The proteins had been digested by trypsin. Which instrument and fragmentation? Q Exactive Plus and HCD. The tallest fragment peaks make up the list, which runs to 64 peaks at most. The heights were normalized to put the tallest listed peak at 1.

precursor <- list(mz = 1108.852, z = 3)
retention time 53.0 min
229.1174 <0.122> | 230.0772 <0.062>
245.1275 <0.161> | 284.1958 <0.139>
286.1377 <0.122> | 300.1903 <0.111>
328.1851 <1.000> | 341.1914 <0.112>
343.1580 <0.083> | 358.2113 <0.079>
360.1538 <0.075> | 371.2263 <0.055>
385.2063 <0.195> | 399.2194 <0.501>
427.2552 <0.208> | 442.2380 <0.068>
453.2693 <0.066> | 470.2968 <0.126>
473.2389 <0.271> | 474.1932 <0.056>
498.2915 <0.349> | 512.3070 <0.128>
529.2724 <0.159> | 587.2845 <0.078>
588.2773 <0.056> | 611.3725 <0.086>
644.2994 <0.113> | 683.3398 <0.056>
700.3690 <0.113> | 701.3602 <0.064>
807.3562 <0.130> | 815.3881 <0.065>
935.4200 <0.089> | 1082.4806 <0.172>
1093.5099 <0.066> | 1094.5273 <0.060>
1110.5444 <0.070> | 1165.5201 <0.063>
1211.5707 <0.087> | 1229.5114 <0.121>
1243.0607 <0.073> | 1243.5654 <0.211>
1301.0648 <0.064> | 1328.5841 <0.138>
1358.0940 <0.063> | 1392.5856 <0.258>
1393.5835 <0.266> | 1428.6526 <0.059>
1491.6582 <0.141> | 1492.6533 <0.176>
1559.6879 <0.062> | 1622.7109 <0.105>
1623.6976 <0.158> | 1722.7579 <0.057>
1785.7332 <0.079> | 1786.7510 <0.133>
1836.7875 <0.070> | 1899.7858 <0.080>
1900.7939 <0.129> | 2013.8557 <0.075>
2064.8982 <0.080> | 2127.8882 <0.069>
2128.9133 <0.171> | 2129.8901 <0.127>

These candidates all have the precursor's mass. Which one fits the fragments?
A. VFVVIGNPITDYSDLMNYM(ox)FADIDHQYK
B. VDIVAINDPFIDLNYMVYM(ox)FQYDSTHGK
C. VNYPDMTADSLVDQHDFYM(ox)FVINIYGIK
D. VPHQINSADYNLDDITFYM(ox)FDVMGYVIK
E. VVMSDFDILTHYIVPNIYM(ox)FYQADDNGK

The answer is B, VDIVAINDPFIDLNYMVYM(ox)FQYDSTHGK. Matches among the b and y ions: 0 for A, 19 for B, 0 for C, 1 for D and 0 for E.

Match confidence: 0.90
Interpreted peaks:
- internal-DI, 229.1174
- internal-ND, 230.0772
- internal-PF, 245.1275
- internal-IVA, 284.1958
- a3, 300.1903
- b3, 328.1851
- y3, 341.1914
- internal-IND, 343.1580
- internal-PFI, 358.2113
- internal-DPF, 360.1538
- internal-DIVA, 399.2194
- b4, 427.2552
- y4, 442.2380
- a5, 470.2968
- internal-DPFI, 473.2389
- internal-NDPF, 474.1932
- b5, 498.2915
- y5, 529.2724
- b6, 611.3725
- y6, 644.2994
- y7, 807.3562
- y8, 935.4200
- y9, 1082.4806
- y10-CH4SO, 1165.5201
- y10, 1229.5114
- y20^2, 1243.0607
- y20^2 M+1, 1243.5654
- y11-CH4SO, 1328.5841
- y11, 1392.5856
- y11 M+1, 1393.5835
- y12, 1491.6582
- y12 M+1, 1492.6533
- y13, 1622.7109
- y14, 1785.7332
- y14 M+1, 1786.7510
- y15, 1899.7858
- y15 M+1, 1900.7939
- y17, 2127.8882